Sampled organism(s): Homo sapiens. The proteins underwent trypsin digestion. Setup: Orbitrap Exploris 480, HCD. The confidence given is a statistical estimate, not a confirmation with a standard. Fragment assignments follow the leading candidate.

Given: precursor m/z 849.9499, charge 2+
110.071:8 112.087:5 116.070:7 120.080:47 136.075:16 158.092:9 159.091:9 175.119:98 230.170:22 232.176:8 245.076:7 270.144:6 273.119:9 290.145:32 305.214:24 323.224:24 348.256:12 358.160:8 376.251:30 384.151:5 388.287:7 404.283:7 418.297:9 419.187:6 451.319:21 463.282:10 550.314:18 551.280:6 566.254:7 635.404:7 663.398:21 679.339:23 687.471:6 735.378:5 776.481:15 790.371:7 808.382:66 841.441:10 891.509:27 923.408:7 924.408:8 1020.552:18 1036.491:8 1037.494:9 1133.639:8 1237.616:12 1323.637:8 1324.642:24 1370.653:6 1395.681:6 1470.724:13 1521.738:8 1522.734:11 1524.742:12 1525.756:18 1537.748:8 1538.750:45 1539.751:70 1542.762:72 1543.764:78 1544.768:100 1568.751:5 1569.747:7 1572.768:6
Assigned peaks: 175.12 -> y1; 290.15 -> y2; 419.19 -> y3; 566.25 -> y4; 679.34 -> y5; 808.38 -> y6; 923.41 -> y7; 1036.49 -> y8; 1323.64 -> y11; 376.25 -> b1; 463.28 -> b2; 550.31 -> b3; 663.40 -> b4; 776.48 -> b5; 891.51 -> b6; 1020.55 -> b7; 1133.64 -> b8; 158.09 -> y1-NH3; 273.12 -> y2-NH3; 790.37 -> y6-H2O; 348.26 -> a1; 635.40 -> a4; 245.08 -> int. DE; 358.16 -> int. IDE; 112.09 -> imm R-NH3; 120.08 -> imm F; 305.21 -> intact tag; 1037.49 -> y8 isotope
Proposed sequence: [TMTpro]-ASSIIDELFQ[Deamidated]DR [very likely, 90%]
Mods: a TMTpro tag on the N-terminus and deamidation on Q10; Calculated mass: 1697.8797 Da; Share of listed intensity explained: 44%; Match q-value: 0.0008; Protein match: Clusterin (CLU, P10909); Residues: 183-194; Taxon: Homo sapiens; Residues whose order the peaks leave open: none